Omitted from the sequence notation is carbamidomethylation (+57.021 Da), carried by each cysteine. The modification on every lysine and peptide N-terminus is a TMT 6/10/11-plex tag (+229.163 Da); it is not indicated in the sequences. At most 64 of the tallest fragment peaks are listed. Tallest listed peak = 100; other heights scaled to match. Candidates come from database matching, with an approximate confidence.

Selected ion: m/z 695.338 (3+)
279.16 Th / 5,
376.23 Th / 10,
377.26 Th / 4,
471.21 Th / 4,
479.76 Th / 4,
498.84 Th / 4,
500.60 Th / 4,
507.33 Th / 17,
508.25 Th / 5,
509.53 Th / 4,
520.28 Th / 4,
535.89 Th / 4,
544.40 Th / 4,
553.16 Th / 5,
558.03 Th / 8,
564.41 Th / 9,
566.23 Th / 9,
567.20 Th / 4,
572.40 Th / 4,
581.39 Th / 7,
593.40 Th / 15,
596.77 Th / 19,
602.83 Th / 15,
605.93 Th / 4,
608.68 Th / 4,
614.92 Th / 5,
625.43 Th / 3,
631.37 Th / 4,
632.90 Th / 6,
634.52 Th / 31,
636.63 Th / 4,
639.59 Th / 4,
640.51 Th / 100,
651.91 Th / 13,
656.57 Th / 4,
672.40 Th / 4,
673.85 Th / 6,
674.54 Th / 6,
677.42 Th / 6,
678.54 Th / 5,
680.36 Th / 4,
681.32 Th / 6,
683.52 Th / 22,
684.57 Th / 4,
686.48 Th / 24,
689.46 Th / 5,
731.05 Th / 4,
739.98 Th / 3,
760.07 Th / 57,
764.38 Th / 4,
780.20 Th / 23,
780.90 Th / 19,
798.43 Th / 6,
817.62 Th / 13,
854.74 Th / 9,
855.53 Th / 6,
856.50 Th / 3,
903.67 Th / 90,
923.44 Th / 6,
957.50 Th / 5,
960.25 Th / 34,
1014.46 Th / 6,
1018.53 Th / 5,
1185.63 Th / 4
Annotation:
279.16 y2
376.23 y3-H2O
535.89 y7++
564.41 y8++
566.23 y5
567.20 y5 13C
614.92 y9++
672.40 y10++
760.07 b9++
817.62 b10++
903.67 b12++
923.44 y6
957.50 b6
960.25 b13++
1014.46 b7
Proposed peptides: {"YTSCDTGFKDGDLF": "99%"}
Intensity explained: 35%; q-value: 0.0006; Source protein: Cytosolic purine 5'-nucleotidase (Nt5c2, D3ZMY7); Protein positions: 178-191; Neutral mass: 2082.992 Da; Specificity: one end was not made by the enzyme; Residues whose order the peaks leave open: Y1-C4, G11-D12

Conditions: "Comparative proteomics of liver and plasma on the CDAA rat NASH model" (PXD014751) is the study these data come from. This sample is of Rattus norvegicus origin. The peptides result from digestion with trypsin. Fragment spectra were generated by CID and measured on Orbitrap Fusion Lumos. Fragment masses are of low resolution, good to about 0.5 m/z.